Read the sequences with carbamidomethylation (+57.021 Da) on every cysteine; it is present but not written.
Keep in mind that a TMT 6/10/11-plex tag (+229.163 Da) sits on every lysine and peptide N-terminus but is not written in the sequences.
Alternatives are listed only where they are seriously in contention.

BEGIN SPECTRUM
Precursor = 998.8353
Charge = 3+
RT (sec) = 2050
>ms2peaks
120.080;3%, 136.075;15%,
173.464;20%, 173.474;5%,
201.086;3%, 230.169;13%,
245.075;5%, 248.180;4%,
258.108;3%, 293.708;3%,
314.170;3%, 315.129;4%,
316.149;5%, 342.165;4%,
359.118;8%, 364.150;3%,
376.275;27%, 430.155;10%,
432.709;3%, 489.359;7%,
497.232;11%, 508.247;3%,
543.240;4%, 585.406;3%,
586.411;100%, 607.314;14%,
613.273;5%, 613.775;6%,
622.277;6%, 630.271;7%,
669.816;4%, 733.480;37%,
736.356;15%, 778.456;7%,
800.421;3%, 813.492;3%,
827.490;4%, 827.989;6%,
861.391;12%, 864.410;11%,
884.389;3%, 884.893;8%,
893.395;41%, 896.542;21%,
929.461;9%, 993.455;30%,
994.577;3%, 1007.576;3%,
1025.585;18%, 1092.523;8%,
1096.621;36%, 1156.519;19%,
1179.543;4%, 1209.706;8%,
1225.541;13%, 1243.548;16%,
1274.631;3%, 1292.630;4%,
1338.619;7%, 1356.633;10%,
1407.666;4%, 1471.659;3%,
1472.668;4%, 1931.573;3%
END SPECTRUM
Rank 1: MM(+15.99)VEQEYSIDENAIAEYFPLK
Posterior probability: 50%
Competing matches: M(+15.99)MVEQEYSIDENAIAEYFPLK 45%
Protein: Metalloendopeptidase-like protein (CTHT_0036690, G0S7K9); Protein positions: 359-379; Organism: Chaetomium thermophilum; Precursor neutral mass: 2993.484 Da
Assigned peaks under the best match: 120.08 (immonium F), 136.08 (immonium Y), 201.09 (internal AE), 230.17 (cleaved tag), 245.08 (internal DE), 258.11 (internal EQ), 293.71 (y3^2+), 314.17 (internal IAE), 315.13 (internal ENA), 316.15 (internal SID), 359.12 (internal DEN), 364.15 (internal AEY), 376.28 (y1), 430.16 (internal DENA), 489.36 (y2), 508.25 (b2), 586.41 (y3), 607.31 (b3), 733.48 (y4), 736.36 (b4), 800.42 (b5-64), 864.41 (b5), 896.54 (y5), 929.46 (b6-64), 993.46 (b6), 1007.58 (y6-18), 1025.59 (y6), 1092.52 (b7-64), 1096.62 (y7), 1156.52 (b7), 1209.71 (y8), 1225.54 (b8-18), 1243.55 (b8), 1292.63 (b9-64), 1338.62 (b9-18), 1356.63 (b9), 1407.67 (b10-64), 1471.66 (b10), 1472.67 (b10 iso1)

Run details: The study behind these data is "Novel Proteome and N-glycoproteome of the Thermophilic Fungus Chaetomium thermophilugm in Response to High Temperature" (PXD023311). Derived from Thermochaetoides thermophila. Recorded for this sample: strain: CGMCC 3.17990; material: mycelium; medium: CCM medium; time: 3 days growth; temperature: 30, 50 and 55 °C mixed in one TMT set; fraction: 15. The sample was digested using trypsin. Peptides were fragmented with HCD and the spectra were recorded on Q Exactive Plus.